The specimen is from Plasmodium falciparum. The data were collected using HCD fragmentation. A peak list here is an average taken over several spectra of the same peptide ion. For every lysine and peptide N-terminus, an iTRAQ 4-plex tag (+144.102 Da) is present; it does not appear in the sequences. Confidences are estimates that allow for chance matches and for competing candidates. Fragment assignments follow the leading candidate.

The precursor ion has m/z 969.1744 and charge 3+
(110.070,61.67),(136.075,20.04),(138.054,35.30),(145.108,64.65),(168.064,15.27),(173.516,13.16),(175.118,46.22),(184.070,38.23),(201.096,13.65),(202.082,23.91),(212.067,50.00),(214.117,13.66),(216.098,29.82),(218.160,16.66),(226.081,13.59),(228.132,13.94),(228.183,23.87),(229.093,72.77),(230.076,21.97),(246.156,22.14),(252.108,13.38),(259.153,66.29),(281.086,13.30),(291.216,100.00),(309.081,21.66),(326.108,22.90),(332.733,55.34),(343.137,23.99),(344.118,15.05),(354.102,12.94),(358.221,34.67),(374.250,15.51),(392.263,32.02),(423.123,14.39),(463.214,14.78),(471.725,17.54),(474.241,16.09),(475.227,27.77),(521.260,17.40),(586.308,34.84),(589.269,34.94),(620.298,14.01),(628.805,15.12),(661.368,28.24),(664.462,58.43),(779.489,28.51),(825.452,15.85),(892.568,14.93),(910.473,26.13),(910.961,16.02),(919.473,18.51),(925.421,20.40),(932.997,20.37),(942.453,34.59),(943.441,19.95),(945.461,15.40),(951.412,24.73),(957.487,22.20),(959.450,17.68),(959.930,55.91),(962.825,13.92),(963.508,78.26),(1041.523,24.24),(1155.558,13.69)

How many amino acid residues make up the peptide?
Peptide length = 23 residues.

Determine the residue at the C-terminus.
Lysine, i.e. K.

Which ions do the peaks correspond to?
y1 +K 291.22
y2 +T 392.26
y3 +K 664.46
y3^2 332.73
y4 +D 779.49
y5 +L 892.57
y9^2 661.37
y13^2 825.45
y15^2 +NT 933.00
b1 +N 259.15
b2 +V 358.22
b4 +NN 586.31
b7 +QNN 942.45
b8 +V 1041.52
b9 +N 1155.56
y2-18 374.25
b7-17 925.42
precursor-17^3 963.51
int. TGG 216.10
int. GGL 228.13
int. NNN 343.14
whole tag 145.11
b7 iso1 943.44

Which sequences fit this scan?
NVNNQNNVNTTGGLSNNNLDKTK
P(correct): 99%

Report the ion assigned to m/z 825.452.
mz=825.452; ion=y13^2; description=the last 13 residues (TGGLSNNNLDKTK), charge 2+